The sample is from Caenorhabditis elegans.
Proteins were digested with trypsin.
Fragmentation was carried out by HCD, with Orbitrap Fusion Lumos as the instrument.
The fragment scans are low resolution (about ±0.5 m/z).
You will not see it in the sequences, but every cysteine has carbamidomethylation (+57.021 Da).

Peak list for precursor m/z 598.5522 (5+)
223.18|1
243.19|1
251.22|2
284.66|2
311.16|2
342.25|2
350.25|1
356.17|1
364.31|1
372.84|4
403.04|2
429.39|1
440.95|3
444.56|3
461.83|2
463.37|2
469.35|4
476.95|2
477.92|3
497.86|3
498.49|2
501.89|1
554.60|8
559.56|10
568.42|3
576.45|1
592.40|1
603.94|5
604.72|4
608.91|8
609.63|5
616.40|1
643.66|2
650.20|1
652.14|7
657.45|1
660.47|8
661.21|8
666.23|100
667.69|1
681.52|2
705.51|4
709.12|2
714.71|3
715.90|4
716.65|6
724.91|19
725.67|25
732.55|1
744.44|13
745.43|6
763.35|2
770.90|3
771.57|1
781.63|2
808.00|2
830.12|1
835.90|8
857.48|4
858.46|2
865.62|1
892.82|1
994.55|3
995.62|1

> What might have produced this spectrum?
RAQLVLIAHDVNPLEIVLHLPALCRK
Estimated probability: 0.99
Not ruled out: none found

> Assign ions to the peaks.
744.44 y6, 372.84 y6²⁺, 857.48 y7, 994.55 y8, 497.86 y8²⁺, 603.94 y10²⁺, 724.91 y12²⁺, 469.35 b4, 568.42 b5, 559.56 b10²⁺, 608.91 b11²⁺, 770.90 b14²⁺, 835.90 b15²⁺, 745.43 y6 13C, 858.46 y7 13C, 995.62 y8 13C

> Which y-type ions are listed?
y6, y7, y8, y10 and y12.